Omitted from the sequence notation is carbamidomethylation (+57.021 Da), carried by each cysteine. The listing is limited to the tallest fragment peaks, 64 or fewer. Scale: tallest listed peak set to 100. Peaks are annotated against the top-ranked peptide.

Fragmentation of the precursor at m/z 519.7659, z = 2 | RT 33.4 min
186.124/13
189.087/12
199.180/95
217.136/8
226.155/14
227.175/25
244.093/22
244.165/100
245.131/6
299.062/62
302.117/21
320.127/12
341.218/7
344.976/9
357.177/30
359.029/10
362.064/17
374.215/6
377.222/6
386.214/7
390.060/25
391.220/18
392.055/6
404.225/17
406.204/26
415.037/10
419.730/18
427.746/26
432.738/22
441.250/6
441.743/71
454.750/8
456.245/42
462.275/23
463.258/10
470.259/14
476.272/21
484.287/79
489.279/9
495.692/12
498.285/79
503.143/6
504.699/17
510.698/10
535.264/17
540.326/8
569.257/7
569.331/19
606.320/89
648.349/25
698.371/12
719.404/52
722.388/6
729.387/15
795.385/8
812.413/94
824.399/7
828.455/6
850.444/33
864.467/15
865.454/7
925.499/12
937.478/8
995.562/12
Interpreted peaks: 189.087 [b2], 302.117 [b3-H2O], 320.127 [b3], 406.204 [y4], 606.320 [y6], 719.404 [y7], 850.444 [y8], 937.478 [y9]
Best match: TSMLSLGSSR, confident
Modifications: none; Elemental formula: C41H75N13O16S; Theoretical neutral mass: 1037.5175 Da; Precursor mass error: -0.3 ppm; Cleavages seen: 5 of 9; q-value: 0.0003; Residues whose order the peaks leave open: S5-L6, G7-R10

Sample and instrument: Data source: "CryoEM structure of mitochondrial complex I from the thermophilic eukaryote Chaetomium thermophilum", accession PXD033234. The biological material was derived from Thermochaetoides thermophila. The sample: material: purified mitochondrial complex I. Protease for the digest: trypsin. Setup: Orbitrap Fusion Lumos, HCD.